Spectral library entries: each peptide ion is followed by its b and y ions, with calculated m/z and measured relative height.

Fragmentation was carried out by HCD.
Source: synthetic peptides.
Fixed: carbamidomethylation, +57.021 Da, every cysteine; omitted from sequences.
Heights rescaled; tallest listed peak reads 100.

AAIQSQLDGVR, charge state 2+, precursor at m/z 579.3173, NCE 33
<peaks>
pic 143.081 / 10 (b2)
pic 175.119 / 11 (y1)
pic 256.166 / 13 (b3)
pic 274.187 / 2 (y2)
pic 331.209 / 37 (y3)
pic 384.224 / 3 (b4)
pic 446.236 / 19 (y4)
pic 451.738 / 4 (y8^2)
pic 471.256 / 1 (b5)
pic 508.280 / 7 (y9^2)
pic 559.320 / 21 (y5)
pic 687.378 / 19 (y6)
pic 774.410 / 100 (y7)
pic 884.447 / 9 (b9)
pic 902.469 / 61 (y8)
pic 1015.553 / 11 (y9)
</peaks>

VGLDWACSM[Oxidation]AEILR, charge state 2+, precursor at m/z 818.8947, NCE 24
<peaks>
pic 157.097 / 6 (b2)
pic 175.119 / 21 (y1)
pic 270.181 / 10 (b3)
pic 288.203 / 23 (y2)
pic 385.208 / 54 (b4)
pic 401.287 / 26 (y3)
pic 498.236 / 3 (y8^2)
pic 530.330 / 13 (y4)
pic 533.755 / 4 (y9^2)
pic 571.287 / 30 (b5)
pic 601.367 / 18 (y5)
pic 626.794 / 22 (y10^2)
pic 642.325 / 30 (b6)
pic 684.308 / 13 (y11^2)
pic 740.850 / 15 (y12^2)
pic 748.402 / 13 (y6)
pic 769.361 / 13 (y13^2)
pic 802.355 / 11 (b7)
pic 835.434 / 48 (y7)
pic 889.387 / 3 (b8)
pic 995.465 / 97 (y8)
pic 1036.423 / 4 (b9)
pic 1066.502 / 100 (y9)
pic 1107.460 / 3 (b10)
pic 1236.502 / 7 (b11)
pic 1252.581 / 41 (y10)
pic 1349.586 / 6 (b12)
pic 1367.608 / 22 (y11)
pic 1462.671 / 4 (b13)
pic 1537.714 / 1 (y13)
</peaks>

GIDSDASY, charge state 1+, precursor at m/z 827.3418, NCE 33
<peaks>
pic 171.113 / 94 (b2)
pic 182.081 / 29 (y1)
pic 269.113 / 64 (y2)
pic 286.140 / 100 (b3)
pic 340.150 / 9 (y3)
pic 373.172 / 39 (b4)
pic 488.199 / 35 (b5)
pic 559.236 / 25 (b6)
pic 646.268 / 17 (b7)
</peaks>

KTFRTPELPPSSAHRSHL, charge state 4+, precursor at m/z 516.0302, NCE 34
<peaks>
pic 132.102 / 27 (y1)
pic 230.150 / 2 (b2)
pic 269.161 / 9 (y2)
pic 325.180 / 9 (y5^2)
pic 331.174 / 2 (y9^3)
pic 356.193 / 4 (y3)
pic 360.699 / 4 (y6^2)
pic 363.525 / 20 (y10^3)
pic 366.214 / 2 (b6^2)
pic 404.215 / 4 (y7^2)
pic 430.735 / 9 (b7^2)
pic 447.731 / 5 (y8^2)
pic 476.585 / 1 (y13^3)
pic 487.277 / 21 (b8^2)
pic 496.257 / 40 (y9^2)
pic 510.267 / 8 (y14^3)
pic 517.276 / 2 (b14^3)
pic 544.783 / 100 (y10^2)
pic 598.320 / 2 (b16^3)
pic 611.324 / 16 (y16^3)
pic 644.006 / 2 (b17^3)
pic 645.006 / 35 (y17^3)
pic 649.353 / 14 (y5)
pic 714.373 / 4 (y13^2)
pic 720.390 / 5 (y6)
pic 807.422 / 5 (y7)
pic 860.462 / 7 (b7)
pic 894.454 / 8 (y8)
pic 973.547 / 8 (b8)
pic 991.507 / 15 (y9)
pic 1088.560 / 4 (y10)
</peaks>

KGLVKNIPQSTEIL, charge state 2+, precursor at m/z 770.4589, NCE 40
<peaks>
pic 132.102 / 21 (y1)
pic 186.124 / 12 (b2)
pic 245.186 / 39 (y2)
pic 299.208 / 28 (b3)
pic 377.253 / 5 (b7^2)
pic 398.276 / 75 (b4)
pic 425.779 / 7 (b8^2)
pic 489.808 / 19 (b9^2)
pic 526.371 / 28 (b5)
pic 583.848 / 7 (b11^2)
pic 640.414 / 26 (b6)
pic 648.370 / 7 (b12^2)
pic 706.411 / 7 (y13^2)
pic 753.498 / 100 (b7)
pic 787.420 / 5 (y7)
pic 850.551 / 7 (b8)
pic 978.609 / 14 (b9)
pic 1065.641 / 4 (b10)
pic 1166.689 / 5 (b11)
pic 1295.732 / 7 (b12)
</peaks>

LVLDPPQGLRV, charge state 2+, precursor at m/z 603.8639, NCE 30
<peaks>
pic 118.086 / 2 (y1)
pic 213.160 / 45 (b2)
pic 274.187 / 2 (y2)
pic 326.244 / 4 (b3)
pic 335.206 / 5 (y6^2)
pic 383.732 / 75 (y7^2)
pic 441.271 / 7 (b4)
pic 444.293 / 2 (y4)
pic 669.404 / 9 (y6)
pic 766.457 / 100 (y7)
pic 881.484 / 11 (y8)
pic 994.568 / 16 (y9)
pic 1093.636 / 2 (y10)
</peaks>